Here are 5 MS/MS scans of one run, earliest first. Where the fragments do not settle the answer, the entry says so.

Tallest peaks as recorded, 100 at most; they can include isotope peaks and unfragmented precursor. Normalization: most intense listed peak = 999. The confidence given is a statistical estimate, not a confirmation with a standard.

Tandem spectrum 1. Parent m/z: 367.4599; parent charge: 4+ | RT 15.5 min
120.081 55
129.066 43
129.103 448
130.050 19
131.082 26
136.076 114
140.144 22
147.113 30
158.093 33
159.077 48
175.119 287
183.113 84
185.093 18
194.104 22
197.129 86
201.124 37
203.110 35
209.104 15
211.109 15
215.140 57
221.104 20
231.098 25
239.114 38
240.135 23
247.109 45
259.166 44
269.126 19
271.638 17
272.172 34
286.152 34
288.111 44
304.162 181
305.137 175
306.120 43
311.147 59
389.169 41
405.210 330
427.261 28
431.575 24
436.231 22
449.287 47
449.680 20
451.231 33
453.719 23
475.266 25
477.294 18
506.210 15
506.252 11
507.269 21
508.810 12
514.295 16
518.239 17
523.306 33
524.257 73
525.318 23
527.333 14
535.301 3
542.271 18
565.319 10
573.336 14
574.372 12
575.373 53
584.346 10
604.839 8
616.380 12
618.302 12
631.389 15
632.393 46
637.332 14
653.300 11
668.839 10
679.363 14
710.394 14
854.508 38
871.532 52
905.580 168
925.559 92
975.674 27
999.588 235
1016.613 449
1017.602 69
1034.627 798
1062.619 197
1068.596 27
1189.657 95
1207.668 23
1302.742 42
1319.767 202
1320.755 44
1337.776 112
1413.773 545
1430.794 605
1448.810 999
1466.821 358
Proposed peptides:
- EIRKRLEHTER, 99%
Modified residues: none
Order not fixed by the main ion series: I2-R3, R5-E7
Peaks accounted for:
158.093,y1-NH3
175.119,y1
194.104,y3-H2O 2+
203.110,y3 2+
215.140,a2
271.638,y4 2+
286.152,y2-H2O
304.162,y2
405.210,y3
431.575,b10 3+
523.306,b8-NH3 2+
524.257,y4-H2O
527.333,b4
542.271,y4
573.336,b9-H2O 2+
653.300,y5-H2O
925.559,b7
1034.627,a8
1062.619,b8
1068.596,y8
1207.668,y9-NH3
1319.767,y10-H2O
1337.776,y10
1466.821,precursor

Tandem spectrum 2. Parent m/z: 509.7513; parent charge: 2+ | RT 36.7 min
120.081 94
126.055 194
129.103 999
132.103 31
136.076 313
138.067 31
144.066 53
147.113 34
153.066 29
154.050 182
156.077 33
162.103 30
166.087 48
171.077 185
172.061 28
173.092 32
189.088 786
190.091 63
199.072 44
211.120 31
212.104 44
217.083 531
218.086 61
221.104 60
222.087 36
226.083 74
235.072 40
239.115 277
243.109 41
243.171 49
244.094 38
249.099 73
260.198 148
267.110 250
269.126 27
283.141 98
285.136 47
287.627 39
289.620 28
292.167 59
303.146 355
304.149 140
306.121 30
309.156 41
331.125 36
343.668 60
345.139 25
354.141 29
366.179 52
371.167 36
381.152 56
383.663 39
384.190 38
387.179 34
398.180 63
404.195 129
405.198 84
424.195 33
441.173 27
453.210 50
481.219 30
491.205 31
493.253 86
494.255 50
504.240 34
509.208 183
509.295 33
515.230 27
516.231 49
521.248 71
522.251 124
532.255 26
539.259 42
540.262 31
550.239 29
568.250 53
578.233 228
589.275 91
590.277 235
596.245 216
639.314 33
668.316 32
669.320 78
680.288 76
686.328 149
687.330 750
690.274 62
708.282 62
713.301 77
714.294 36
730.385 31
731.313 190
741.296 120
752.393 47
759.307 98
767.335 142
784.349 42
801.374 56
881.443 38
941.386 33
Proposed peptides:
- HEGGQSYKI, 99%
Modified residues: none
Order not fixed by the main ion series: Q5-S6
Peaks accounted for:
132.103,y1
136.076,imm. Y
226.083,internal-EGG-H2O
239.115,a2
243.109,internal-GGQ
243.171,y2-NH3
244.094,internal-EGG
249.099,b2-H2O
260.198,y2
267.110,b2
289.620,b6-H2O 2+
306.121,b3-H2O
381.152,b4
491.205,b5-H2O
568.250,a6
578.233,b6-H2O
596.245,b6
731.313,a7
741.296,b7-H2O
752.393,y7
759.307,b7
881.443,y8

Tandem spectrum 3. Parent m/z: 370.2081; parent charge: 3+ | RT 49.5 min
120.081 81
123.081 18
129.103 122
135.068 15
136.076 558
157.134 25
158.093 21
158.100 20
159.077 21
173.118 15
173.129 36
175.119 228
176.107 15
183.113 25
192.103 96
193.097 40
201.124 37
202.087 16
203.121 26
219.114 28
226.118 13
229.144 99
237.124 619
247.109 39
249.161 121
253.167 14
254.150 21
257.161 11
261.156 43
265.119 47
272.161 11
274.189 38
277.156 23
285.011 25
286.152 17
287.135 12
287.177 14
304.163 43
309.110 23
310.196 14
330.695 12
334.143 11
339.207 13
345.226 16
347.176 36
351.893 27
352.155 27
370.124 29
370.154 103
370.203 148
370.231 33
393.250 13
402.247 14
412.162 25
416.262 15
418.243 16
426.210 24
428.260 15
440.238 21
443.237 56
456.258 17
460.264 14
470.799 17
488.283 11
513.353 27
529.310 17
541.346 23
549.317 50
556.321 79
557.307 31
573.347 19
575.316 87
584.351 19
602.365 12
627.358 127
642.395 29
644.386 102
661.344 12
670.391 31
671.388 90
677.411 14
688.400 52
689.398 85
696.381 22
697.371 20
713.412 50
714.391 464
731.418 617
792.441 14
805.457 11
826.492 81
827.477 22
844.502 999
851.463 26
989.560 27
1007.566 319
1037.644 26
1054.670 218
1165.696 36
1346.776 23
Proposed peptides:
- TYISAIRER, 99%
Modified residues: none
Order not fixed by the main ion series: none
Peaks accounted for:
136.076,imm. Y
158.093,y1-NH3
159.077,internal-SA
173.129,internal-IS-CO
175.119,y1
183.113,internal-IS-H2O
201.124,internal-IS
237.124,a2
247.109,b2-H2O
249.161,internal-YI-CO
254.150,internal-ISA-H2O
265.119,b2
272.161,internal-ISA
277.156,internal-YI
286.152,y2-H2O
287.135,y2-NH3
287.177,y4 2+
304.163,y2
428.260,internal-SAIR
443.237,y3-NH3
460.264,y3
556.321,y4-NH3
573.347,y4
627.358,y5-NH3
644.386,y5
713.412,y6-H2O
714.391,y6-NH3
731.418,y6
805.457,b7
826.492,y7-H2O
827.477,y7-NH3
844.502,y7
989.560,y8-H2O
1007.566,y8

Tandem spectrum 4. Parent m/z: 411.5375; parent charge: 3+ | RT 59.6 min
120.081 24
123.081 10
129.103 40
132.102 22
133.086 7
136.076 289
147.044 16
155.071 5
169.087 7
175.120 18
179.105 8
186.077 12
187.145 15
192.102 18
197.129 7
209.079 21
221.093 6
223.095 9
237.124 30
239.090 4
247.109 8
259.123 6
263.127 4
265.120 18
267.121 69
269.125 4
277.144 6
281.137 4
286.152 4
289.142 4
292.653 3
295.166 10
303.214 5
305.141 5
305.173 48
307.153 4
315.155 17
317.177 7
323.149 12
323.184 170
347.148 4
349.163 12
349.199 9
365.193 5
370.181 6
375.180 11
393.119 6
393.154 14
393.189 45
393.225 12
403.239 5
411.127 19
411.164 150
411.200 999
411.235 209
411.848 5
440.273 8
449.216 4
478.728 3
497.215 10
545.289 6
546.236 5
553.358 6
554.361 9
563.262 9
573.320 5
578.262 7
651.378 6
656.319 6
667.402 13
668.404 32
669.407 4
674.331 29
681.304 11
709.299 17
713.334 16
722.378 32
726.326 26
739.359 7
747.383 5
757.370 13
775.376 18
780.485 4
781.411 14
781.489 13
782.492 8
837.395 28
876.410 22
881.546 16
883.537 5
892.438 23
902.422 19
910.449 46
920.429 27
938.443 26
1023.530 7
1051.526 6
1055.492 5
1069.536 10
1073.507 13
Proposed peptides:
- YEREMKTYI, 99%
Modified residues: none
Order not fixed by the main ion series: E2-R3
Peaks accounted for:
132.102,y1
136.076,imm. Y
265.120,a2
295.166,y2
449.216,b3
545.289,internal-REMK
546.236,internal-EREM
578.262,b4
681.304,a5
709.299,b5
837.395,b6
910.449,a7
920.429,b7-H2O
938.443,b7
1051.526,y8-H2O
1069.536,y8

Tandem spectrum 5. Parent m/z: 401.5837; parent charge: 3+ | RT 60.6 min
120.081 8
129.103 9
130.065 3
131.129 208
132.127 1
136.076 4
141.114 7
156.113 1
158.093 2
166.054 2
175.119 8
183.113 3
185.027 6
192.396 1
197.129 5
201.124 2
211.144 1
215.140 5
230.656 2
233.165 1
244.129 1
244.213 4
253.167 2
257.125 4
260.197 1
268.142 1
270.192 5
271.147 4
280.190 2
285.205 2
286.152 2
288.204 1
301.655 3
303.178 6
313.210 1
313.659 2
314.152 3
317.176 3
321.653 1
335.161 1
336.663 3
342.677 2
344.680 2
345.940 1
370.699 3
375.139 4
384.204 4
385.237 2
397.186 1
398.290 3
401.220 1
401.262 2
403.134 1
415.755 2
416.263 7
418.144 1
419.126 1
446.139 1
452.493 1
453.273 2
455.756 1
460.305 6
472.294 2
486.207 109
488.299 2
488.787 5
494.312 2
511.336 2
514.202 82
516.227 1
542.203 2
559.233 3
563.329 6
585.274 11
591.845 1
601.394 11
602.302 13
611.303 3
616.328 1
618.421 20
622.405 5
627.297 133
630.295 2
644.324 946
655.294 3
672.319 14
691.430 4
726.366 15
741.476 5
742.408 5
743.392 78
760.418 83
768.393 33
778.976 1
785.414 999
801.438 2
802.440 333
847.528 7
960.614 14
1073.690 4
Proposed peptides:
- EILRKFIQR, 60%
Peaks accounted for:
120.081,imm. F
158.093,y1-NH3
175.119,y1
215.140,a2
286.152,y2-NH3
303.178,y2
385.237,b6-H2O 2+
415.755,y6-NH3 2+
416.263,y3
472.294,y7-NH3 2+
494.312,b4-H2O
563.329,y4
622.405,b5-H2O
691.430,y5
847.528,y6
960.614,y7
1073.690,y8

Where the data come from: The sample was prepared from Homo sapiens. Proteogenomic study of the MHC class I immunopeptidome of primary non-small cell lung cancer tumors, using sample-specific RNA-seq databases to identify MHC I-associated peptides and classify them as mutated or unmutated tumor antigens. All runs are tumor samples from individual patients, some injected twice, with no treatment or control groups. No protease was added before measurement. Instrument: orbitrap.